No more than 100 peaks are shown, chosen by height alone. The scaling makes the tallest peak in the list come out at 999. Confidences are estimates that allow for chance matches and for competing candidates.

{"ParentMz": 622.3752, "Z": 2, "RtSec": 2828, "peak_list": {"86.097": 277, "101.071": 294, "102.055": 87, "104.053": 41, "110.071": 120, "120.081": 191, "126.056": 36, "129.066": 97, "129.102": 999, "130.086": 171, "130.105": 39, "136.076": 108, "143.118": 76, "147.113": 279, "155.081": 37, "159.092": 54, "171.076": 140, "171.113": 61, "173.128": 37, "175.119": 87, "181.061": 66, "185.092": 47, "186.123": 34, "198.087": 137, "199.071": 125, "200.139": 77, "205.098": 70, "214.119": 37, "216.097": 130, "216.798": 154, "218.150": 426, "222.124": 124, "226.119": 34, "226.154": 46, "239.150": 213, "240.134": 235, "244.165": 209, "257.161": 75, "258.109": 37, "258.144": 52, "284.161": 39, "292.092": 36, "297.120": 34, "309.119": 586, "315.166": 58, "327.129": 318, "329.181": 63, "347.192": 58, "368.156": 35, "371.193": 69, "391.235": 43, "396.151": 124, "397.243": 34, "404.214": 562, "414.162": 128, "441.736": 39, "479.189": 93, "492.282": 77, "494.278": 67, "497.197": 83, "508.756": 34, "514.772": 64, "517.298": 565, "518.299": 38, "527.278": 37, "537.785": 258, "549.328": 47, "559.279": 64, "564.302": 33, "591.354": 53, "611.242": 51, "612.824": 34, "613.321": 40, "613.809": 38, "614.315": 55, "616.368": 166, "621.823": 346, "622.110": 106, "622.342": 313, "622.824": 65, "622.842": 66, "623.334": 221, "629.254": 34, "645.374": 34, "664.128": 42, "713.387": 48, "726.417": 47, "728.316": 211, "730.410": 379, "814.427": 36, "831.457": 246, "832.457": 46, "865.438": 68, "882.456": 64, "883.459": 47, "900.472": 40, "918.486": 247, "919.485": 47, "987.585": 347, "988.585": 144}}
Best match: KQPSVLVTFPK
Est. probability: 99%
Theoretical neutral mass: 1242.7336 Da | Explained intensity: 29% | Bonds covered: 6 of 10 | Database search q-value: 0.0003 | Residues whose order the peaks leave open: K1-Q2, P3-L6
Peaks accounted for: 147.113 (y1), 244.165 (y2), 391.235 (y3), 492.282 (y4), 591.354 (y5), 987.585 (y9), 257.161 (b2), 549.328 (b10^2), 129.102 (y1-H2O), 130.086 (y1-NH3), 226.154 (y2-H2O), 239.150 (b2-H2O), 240.134 (b2-NH3), 86.097 (imm. L/I), 101.071 (imm. Q), 120.081 (imm. F), 130.105 (y1-H2O M+1), 988.585 (y9 M+1)

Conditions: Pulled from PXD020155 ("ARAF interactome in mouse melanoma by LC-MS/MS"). This sample is of Mus musculus origin. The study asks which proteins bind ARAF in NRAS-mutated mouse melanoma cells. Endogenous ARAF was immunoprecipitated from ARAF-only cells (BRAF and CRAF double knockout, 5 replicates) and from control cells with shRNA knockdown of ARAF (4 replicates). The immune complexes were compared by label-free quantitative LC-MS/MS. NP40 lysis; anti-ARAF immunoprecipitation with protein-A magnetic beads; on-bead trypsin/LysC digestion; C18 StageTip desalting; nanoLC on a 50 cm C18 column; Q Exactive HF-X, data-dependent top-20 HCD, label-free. Sample conditions: strain: NRAS-mutated mouse melanoma cells; material: cultured melanoma cells; medium: HAM F-12 with 10% fetal bovine serum; extract: anti-ARAF immunoprecipitation, on-bead tryptic digest. Proteolysis was carried out with trypsin. Spectra from Q Exactive HF-X, fragmentation method HCD.